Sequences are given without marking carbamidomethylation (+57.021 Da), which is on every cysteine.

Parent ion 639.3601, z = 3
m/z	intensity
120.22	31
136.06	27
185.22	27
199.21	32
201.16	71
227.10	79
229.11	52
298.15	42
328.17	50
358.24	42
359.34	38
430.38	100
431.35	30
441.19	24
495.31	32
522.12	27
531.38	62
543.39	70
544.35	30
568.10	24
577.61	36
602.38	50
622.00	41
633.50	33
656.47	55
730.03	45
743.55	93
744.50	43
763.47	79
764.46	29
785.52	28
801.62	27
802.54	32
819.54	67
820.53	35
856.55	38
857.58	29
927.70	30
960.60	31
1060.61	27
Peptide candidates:
#1 QM(ox)FVQLPEALSLLALAR | 99%
Error: -0.9 ppm; Share of listed intensity explained: 50%; Bond coverage: 8 of 16; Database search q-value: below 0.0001; Order not shown by the fragments: Q1-L6, P7-E8, L15-R17
Peaks accounted for: 120.22 F immonium | 359.34 y3 | 430.38 y4 | 431.35 y4+i | 495.31 b8(2+) | 522.12 b9-18(2+) or b4 | 543.39 y5 | 544.35 y5+i | 577.61 y11(2+) | 622.00 b11-18(2+) | 633.50 precursor-18(3+) | 656.47 y6 | 743.55 y7 | 744.50 y7+i | 763.47 b6 | 764.46 b6+i | 856.55 y8 | 927.70 y9 | 1060.61 b9

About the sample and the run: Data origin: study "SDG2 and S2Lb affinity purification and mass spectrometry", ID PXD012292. Taxonomy: Arabidopsis thaliana. Sample conditions: material: seedlings; time: 10 days old. Digestion: trypsin. Tandem mass spectra were obtained on Orbitrap Fusion. Fragments were measured at unit resolution, so match them within 0.5 m/z.